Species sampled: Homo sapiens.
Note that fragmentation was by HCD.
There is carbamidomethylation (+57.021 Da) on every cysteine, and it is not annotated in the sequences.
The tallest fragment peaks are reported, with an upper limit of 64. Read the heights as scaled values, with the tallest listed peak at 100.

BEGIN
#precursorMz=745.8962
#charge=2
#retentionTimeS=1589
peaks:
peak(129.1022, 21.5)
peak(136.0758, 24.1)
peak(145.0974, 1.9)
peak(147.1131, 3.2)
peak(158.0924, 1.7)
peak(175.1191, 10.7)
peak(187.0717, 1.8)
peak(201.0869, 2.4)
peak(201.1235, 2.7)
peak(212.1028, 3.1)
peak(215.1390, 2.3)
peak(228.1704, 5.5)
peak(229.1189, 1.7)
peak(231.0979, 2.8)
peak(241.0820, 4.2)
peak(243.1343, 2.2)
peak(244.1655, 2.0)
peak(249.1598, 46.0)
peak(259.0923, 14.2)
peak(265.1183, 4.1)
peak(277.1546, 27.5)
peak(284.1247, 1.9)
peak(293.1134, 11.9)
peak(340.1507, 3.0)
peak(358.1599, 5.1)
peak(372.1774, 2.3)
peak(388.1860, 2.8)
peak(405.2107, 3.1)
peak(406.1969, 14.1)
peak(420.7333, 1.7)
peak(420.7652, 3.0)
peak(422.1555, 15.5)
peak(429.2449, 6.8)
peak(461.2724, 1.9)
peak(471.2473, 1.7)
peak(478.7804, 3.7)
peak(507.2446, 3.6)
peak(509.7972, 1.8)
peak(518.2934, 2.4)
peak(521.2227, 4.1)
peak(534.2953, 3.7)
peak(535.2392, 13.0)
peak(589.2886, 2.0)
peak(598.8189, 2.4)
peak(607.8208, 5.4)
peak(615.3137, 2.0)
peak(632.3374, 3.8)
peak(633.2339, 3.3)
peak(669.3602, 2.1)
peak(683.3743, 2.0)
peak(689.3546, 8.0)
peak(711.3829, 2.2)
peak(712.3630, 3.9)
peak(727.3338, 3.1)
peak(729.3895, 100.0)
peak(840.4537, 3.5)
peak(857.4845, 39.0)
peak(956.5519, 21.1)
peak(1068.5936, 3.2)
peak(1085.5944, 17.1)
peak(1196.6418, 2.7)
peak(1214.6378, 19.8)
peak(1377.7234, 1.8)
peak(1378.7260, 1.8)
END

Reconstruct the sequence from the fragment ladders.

The precursor sits at m/z 745.8962 with charge 2+, so the neutral mass is 1489.778 Da.

y ladder, starting at 19.018 for water plus a proton, read from the C-terminus:
y1 175.1191: +156.1013 = R
y3 405.2107: +230.0916 = tentatively E + T, or M + V, order unknown
y4 518.2934: +113.0827 = L/I
y5 632.3374: +114.0440 = N
y6 729.3895: +97.0521 = P
y7 857.4845: +128.0950 = K
y8 956.5519: +99.0674 = V
y9 1085.5944: +129.0425 = E
y10 1214.6378: +129.0434 = E
Last y ion to MH+: 276.15 = tentatively L/I + Y, order unknown

Start at 1.007 (a proton) and follow the b series from the N-terminus:
b2 277.1546: +276.1473 = tentatively L/I + Y, order unknown
b3 406.1969: +129.0423 = E
b4 535.2392: +129.0423 = E

The steps fix <276.1473>EEVKPNL<230.0916>R, where a mass stands for residues that they leave open. L is written for L/I.

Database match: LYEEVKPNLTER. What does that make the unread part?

- LY: calculated 276.147, observed 276.1473
- TE: calculated 230.090, observed 230.0916
The whole peptide comes to 1489.778 Da, against 1489.778 measured.

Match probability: 0.99
Interpreted peaks:
- imm Y, 136.0758
- y1-NH3, 158.0924
- y1, 175.1191
- EV-CO internal, 201.1235
- PN internal, 212.1028
- LT internal, 215.1390
- VK internal, 228.1704
- EV internal, 229.1189
- TE internal, 231.0979
- EE-H2O internal, 241.0820
- a2, 249.1598
- EE internal, 259.0923
- YE-CO internal, 265.1183
- b2, 277.1546
- YE internal, 293.1134
- EEV-H2O internal, 340.1507
- EEV internal, 358.1599
- b3-H2O, 388.1860
- y3, 405.2107
- b3, 406.1969
- y7-NH3(2+), 420.7333
- YEE internal, 422.1555
- y7(2+), 429.2449
- y8(2+), 478.7804
- a4, 507.2446
- y4, 518.2934
- YEEV internal, 521.2227
- y9-H2O(2+), 534.2953
- b4, 535.2392
- y10-H2O(2+), 598.8189
- y10(2+), 607.8208
- y5-NH3, 615.3137
- y5, 632.3374
- y11(2+), 689.3546
- y6-H2O, 711.3829
- y6-NH3, 712.3630
- y6, 729.3895
- y7-NH3, 840.4537
- y7, 857.4845
- y8, 956.5519
- y9, 1085.5944
- y10, 1214.6378